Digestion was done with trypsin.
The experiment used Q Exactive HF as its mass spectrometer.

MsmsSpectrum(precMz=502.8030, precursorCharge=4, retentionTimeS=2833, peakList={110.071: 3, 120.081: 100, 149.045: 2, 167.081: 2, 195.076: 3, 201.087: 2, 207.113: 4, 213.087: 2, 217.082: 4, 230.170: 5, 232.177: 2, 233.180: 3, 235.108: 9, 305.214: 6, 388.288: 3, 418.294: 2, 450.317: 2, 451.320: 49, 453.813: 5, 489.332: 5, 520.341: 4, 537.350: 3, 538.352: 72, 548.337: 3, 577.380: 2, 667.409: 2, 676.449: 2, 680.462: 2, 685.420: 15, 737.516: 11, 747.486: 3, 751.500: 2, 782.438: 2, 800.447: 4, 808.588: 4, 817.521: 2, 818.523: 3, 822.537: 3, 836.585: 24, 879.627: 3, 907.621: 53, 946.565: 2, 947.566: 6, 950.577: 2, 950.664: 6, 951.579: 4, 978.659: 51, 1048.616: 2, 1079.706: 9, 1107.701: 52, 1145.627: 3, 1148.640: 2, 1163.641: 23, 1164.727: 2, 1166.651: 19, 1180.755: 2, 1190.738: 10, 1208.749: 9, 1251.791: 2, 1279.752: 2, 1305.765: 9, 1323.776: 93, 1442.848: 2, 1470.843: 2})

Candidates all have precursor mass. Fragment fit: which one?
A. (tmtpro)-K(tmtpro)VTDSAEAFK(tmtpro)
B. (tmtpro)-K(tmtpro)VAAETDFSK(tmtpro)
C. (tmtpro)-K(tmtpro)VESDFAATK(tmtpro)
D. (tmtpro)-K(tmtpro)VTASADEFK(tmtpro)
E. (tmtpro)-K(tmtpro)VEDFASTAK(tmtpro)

Option B: (tmtpro)-K(tmtpro)VAAETDFSK(tmtpro).

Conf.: 99%
Matched peaks: 120.081 (immonium F); 1323.776 (b7); 538.352 (y2); 907.621 (b3); 1107.701 (b5); 978.659 (b4); 451.320 (y1); 836.585 (b2); 685.420 (y3); 737.516 (b1); 1190.738 (b6-18); 1208.749 (b6); 1079.706 (a5); 235.108 (int(FS)); 1305.765 (b7-18); 305.214 (tag ion); 950.664 (a4); 808.588 (a2); 217.082 (int(TD)); 520.341 (y2-18); 800.447 (y4); 207.113 (int(FS-28)); 879.627 (a3); 1180.755 (a6); 667.409 (y3-18); 1442.848 (a8); 201.087 (int(AE)); 1470.843 (b8); 782.438 (y4-18)